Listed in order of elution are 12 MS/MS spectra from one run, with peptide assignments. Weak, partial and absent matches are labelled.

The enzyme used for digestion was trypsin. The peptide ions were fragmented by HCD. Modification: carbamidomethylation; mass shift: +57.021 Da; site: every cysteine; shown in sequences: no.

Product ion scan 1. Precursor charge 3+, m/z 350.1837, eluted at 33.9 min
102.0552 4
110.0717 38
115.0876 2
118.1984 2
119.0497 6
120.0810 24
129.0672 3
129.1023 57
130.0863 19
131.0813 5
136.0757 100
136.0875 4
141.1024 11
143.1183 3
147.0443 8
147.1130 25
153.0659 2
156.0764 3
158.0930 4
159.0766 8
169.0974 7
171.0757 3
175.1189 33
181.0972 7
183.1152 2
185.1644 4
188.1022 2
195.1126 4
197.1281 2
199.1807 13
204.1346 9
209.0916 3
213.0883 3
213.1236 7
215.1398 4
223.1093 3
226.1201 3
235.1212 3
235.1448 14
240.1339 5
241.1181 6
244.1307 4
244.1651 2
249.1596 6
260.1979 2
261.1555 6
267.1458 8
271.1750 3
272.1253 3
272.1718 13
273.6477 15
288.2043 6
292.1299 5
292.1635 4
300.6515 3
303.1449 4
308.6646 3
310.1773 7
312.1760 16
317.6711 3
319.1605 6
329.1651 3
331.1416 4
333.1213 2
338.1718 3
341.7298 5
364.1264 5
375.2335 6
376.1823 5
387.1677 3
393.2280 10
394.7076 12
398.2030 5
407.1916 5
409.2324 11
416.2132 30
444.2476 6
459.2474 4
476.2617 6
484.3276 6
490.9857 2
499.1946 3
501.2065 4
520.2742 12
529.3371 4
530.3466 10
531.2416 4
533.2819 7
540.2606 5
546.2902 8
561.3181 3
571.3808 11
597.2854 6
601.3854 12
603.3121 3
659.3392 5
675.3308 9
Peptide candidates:
- LFIGDQNNK (very low)
Precursor neutral mass: 1047.529 Da
Assignments:
* 147.1130 = y1
* 131.0813 = y2^2+
* 188.1022 = y3^2+
* 261.1555 = b2
* 546.2902 = b5
* 129.1023 = y1-18
* 130.0863 = y1-17
* 244.1307 = y2-17
* 120.0810 = immonium F

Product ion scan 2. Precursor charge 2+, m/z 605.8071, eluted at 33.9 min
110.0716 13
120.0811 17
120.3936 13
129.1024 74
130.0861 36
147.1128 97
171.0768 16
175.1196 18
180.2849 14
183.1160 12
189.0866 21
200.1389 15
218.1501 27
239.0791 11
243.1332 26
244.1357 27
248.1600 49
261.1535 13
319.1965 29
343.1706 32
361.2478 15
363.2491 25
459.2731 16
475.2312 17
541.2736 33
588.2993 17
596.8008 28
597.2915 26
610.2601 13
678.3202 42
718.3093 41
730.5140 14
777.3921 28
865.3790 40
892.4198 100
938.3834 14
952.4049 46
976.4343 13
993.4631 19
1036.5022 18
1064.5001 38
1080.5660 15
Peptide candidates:
- RADYTAVDTAK (high)
Formula: C51H83N15O19
Calculated monoisotopic mass: 1209.5990 Da
Intensity explained: 53%
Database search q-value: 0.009
Precursor neutral mass: 1209.600 Da
Assignments:
* 147.1128 = y1
* 218.1501 = y2
* 319.1965 = y3
* 343.1706 = b3
* 678.3202 = b6
* 777.3921 = b7
* 892.4198 = b8
* 993.4631 = b9
* 1064.5001 = b10
* 129.1024 = y1-18
* 130.0861 = y1-17
* 200.1389 = y2-18
* 1036.5022 = y10-18
* 976.4343 = b9-17
* 596.8008 = parent-18^2+
* 597.2915 = parent-17^2+

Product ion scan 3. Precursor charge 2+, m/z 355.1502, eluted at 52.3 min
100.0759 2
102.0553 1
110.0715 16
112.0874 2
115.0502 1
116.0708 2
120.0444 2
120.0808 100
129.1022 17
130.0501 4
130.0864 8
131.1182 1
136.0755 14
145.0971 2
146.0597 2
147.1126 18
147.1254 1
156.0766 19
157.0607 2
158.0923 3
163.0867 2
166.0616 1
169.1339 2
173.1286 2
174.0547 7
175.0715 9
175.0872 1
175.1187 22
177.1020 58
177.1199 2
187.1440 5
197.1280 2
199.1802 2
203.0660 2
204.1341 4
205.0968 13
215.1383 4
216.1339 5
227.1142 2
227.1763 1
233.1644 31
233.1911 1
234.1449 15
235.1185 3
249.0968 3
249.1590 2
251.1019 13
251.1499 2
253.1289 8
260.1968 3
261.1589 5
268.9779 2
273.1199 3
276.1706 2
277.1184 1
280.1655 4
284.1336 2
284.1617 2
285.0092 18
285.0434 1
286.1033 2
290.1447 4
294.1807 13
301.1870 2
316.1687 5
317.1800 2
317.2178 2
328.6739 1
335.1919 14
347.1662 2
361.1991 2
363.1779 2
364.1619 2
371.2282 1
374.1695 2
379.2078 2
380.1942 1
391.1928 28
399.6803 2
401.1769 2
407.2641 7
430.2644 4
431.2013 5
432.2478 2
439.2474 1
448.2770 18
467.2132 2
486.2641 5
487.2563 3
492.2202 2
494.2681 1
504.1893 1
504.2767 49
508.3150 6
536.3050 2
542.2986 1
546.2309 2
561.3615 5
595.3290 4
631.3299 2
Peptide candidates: unassigned
Precursor neutral mass: 708.286 Da

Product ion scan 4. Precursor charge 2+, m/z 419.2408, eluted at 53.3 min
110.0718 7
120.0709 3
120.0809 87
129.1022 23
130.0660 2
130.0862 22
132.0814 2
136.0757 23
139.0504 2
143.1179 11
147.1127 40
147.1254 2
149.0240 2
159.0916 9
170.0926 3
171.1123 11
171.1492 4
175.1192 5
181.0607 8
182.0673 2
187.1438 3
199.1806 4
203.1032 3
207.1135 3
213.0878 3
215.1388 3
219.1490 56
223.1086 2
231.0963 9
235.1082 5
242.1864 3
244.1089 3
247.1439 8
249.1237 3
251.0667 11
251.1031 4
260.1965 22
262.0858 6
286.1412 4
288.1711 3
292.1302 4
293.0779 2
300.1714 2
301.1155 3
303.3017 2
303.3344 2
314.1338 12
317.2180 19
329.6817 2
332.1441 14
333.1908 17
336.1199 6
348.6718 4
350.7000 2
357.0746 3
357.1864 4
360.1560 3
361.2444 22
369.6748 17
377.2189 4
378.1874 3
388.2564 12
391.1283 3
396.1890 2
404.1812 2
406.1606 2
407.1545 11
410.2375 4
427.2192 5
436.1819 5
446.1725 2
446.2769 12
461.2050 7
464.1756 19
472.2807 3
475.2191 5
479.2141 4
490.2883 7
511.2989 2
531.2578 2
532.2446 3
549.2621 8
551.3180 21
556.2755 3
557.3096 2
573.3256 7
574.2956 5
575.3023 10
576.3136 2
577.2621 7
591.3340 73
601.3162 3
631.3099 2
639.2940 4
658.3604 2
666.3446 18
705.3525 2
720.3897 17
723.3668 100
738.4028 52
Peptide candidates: not identified
Precursor neutral mass: 836.467 Da

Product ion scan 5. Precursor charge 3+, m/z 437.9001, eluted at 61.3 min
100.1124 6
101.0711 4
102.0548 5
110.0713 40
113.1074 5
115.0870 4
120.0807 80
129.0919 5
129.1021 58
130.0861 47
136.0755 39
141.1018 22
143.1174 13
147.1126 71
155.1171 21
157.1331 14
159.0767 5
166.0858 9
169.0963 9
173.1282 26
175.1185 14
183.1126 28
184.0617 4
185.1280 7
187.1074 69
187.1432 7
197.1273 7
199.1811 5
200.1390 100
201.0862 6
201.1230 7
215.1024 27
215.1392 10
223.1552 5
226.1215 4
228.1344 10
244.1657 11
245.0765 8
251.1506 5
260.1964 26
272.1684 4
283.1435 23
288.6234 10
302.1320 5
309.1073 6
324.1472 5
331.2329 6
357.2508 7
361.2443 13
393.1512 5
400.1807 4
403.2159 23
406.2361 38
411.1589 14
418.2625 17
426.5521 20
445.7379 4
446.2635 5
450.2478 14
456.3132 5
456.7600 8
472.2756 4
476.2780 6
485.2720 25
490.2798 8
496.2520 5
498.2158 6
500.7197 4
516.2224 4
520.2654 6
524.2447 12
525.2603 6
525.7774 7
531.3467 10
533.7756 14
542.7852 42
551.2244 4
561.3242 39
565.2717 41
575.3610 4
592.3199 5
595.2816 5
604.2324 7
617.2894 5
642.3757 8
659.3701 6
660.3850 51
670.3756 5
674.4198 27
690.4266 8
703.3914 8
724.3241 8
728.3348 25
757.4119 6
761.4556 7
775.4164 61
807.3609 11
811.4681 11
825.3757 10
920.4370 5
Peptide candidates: unknown
Precursor neutral mass: 1310.678 Da

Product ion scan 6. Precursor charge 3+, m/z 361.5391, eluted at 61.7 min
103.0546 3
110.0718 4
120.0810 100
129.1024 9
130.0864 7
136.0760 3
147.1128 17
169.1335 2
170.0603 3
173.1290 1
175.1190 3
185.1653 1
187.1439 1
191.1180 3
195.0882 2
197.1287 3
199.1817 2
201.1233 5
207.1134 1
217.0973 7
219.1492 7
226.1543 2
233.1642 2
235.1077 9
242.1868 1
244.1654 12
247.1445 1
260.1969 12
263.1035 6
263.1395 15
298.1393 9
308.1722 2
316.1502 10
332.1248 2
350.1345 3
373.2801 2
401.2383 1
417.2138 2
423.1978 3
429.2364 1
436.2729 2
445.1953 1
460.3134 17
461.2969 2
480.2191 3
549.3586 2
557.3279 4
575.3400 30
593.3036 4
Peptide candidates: no confident match
Precursor neutral mass: 1081.595 Da

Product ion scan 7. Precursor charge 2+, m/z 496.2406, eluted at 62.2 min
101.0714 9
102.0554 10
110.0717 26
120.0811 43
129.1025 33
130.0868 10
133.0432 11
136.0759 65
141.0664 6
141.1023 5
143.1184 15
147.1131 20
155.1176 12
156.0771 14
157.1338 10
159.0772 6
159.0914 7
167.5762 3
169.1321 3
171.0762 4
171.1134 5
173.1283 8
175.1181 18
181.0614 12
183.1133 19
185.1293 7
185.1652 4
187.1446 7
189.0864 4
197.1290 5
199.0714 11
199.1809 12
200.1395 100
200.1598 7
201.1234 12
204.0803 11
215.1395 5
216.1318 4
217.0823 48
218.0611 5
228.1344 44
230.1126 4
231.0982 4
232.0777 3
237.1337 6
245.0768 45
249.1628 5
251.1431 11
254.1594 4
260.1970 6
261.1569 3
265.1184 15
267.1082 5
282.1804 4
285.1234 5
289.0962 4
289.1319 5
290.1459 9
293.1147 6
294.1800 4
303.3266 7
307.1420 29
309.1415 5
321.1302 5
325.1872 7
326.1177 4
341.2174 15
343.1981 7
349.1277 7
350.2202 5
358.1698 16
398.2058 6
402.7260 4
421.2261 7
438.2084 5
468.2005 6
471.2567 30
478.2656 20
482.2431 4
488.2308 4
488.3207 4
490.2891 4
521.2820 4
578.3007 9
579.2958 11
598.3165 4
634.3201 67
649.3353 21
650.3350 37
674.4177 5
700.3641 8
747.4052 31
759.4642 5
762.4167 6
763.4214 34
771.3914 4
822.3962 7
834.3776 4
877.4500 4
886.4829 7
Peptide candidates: no reliable match
Precursor neutral mass: 990.467 Da

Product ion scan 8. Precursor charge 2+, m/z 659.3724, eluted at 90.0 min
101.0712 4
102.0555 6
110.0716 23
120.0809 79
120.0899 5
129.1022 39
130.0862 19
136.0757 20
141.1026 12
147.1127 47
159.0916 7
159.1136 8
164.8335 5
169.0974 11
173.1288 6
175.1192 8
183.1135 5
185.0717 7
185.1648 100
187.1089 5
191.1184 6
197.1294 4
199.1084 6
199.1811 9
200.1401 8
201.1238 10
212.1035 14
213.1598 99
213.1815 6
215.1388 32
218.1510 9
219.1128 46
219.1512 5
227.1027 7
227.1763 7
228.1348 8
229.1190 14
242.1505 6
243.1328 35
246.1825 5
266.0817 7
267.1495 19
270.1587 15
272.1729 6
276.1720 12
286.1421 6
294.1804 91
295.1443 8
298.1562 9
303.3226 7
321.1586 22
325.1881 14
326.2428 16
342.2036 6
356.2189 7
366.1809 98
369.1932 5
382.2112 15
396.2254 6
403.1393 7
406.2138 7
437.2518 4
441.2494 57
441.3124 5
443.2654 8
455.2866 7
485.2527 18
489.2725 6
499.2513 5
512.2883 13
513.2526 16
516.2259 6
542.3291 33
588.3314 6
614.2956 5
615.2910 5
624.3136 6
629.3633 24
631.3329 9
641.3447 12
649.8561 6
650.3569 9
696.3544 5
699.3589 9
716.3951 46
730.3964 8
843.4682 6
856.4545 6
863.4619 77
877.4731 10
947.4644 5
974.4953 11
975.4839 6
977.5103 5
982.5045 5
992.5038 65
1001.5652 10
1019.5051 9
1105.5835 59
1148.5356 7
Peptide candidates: not identified
Precursor neutral mass: 1316.730 Da

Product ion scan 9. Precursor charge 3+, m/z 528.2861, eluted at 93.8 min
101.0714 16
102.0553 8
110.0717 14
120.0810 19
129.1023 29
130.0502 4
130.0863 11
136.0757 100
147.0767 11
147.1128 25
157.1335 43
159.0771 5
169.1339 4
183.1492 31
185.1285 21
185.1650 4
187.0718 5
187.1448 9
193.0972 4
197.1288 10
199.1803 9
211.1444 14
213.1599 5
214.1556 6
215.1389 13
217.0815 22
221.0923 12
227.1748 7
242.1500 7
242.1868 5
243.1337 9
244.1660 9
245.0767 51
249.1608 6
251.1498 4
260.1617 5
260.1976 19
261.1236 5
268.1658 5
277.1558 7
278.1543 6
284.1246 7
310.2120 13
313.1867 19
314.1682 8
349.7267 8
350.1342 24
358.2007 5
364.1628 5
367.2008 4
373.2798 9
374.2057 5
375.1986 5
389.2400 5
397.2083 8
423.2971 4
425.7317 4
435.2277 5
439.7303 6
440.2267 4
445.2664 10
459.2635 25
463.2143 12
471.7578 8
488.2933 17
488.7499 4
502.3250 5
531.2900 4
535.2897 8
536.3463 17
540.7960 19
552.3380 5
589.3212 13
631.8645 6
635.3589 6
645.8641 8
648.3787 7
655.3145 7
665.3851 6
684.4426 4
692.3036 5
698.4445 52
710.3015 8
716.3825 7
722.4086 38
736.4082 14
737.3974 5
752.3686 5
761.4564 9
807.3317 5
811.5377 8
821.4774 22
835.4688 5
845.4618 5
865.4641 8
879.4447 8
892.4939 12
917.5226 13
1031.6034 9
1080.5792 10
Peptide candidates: unidentified
Precursor neutral mass: 1581.836 Da

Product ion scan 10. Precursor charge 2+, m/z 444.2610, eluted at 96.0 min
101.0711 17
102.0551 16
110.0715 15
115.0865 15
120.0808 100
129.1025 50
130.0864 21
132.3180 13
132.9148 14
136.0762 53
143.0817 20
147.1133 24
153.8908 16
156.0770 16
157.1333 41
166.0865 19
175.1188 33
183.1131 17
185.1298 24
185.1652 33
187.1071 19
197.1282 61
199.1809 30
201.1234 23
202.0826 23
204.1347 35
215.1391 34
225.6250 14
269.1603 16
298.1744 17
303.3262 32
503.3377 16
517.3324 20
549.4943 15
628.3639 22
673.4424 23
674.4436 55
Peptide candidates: no confident match
Precursor neutral mass: 886.507 Da

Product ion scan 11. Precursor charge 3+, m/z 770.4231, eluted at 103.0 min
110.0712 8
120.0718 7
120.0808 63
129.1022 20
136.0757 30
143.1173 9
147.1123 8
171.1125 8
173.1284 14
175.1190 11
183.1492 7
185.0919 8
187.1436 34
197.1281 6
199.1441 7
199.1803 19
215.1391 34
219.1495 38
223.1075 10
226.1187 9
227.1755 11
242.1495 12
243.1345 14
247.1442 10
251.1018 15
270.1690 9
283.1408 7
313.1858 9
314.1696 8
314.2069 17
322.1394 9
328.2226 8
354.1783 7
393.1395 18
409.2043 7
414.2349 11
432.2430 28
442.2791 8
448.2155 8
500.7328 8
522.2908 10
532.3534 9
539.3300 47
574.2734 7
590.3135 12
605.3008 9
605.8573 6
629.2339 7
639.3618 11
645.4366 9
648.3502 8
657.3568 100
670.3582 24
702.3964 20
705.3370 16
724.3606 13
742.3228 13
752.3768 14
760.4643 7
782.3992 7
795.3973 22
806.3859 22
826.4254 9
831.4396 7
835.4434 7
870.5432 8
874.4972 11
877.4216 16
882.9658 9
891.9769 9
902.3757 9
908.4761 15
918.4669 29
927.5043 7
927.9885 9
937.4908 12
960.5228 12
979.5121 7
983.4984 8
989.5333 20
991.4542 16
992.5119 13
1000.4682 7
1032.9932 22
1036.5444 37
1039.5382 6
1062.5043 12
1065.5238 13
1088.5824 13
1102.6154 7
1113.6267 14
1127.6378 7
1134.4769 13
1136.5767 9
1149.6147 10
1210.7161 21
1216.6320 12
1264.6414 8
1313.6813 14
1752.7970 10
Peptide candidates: no peptide assigned
Precursor neutral mass: 2308.247 Da
Several fragments fit a peptide of similar m/z: DPMGNNITFSGLANATDSAPTSK (3+, m/z 770.37): y1 147.1123, y4 432.2430, y6 590.3135, b6 629.2339, y7 705.3370, b7 742.3228, y8 806.3859, y9 877.4216, y11 1062.5043

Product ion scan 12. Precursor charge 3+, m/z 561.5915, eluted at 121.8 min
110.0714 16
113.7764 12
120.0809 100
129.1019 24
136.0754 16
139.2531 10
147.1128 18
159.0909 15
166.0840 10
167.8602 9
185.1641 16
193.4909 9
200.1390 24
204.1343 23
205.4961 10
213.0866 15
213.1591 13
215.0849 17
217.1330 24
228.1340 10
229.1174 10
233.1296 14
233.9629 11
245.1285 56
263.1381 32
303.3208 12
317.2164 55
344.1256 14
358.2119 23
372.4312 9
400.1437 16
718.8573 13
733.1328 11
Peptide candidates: no reliable match
Precursor neutral mass: 1681.753 Da